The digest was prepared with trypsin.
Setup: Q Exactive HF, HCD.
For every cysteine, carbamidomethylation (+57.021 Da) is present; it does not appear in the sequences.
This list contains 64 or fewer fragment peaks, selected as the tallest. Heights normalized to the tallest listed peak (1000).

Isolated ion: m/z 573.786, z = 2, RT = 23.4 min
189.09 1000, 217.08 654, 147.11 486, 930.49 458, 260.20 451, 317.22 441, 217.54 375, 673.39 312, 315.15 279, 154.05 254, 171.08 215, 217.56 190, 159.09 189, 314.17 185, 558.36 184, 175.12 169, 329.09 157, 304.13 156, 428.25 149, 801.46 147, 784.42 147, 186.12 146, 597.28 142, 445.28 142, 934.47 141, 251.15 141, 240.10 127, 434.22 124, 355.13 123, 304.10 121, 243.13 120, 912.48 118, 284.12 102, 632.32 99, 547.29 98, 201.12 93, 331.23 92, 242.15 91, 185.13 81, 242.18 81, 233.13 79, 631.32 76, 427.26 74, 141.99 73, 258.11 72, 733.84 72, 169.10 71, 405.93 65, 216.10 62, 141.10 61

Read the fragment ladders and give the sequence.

Precursor at m/z 573.786 and 2+, hence neutral mass 1145.557 Da.

Here is the y series, read from the C-terminus and starting from water plus a proton (19.018):
y1 147.11: +128.09 = K
y2 260.20: +113.09 = L/I
y3 317.22: +57.02 = G
y4 445.28: +128.06 = Q
y5 558.36: +113.08 = L/I
y6 673.39: +115.03 = D
y7 801.46: +128.07 = Q
y8 930.49: +129.03 = E
From the end of the y ladder to the whole peptide (MH+): 216.07 = possibly D + T, or E + S (order not shown)

Combined: [gap 216.07]EQDLQGLK. These steps give only the mass of each gap. L is written for L/I.

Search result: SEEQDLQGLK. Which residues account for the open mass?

SE weighs 216.075, for the gap of 216.07.
Total: 1145.556 Da calculated, 1145.557 Da from the precursor.

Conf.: very high, 99%
Fragment ions: 147.11 (y1), 189.09 (a2), 217.08 (b2), 240.10 (EQ-H2O internal), 242.15 (LQ internal), 242.18 (y2-H2O), 258.11 (EQ internal), 260.20 (y2), 317.22 (y3), 428.25 (y4-NH3), 445.28 (y4), 558.36 (y5), 673.39 (y6), 784.42 (y7-NH3), 801.46 (y7), 912.48 (y8-H2O), 930.49 (y8)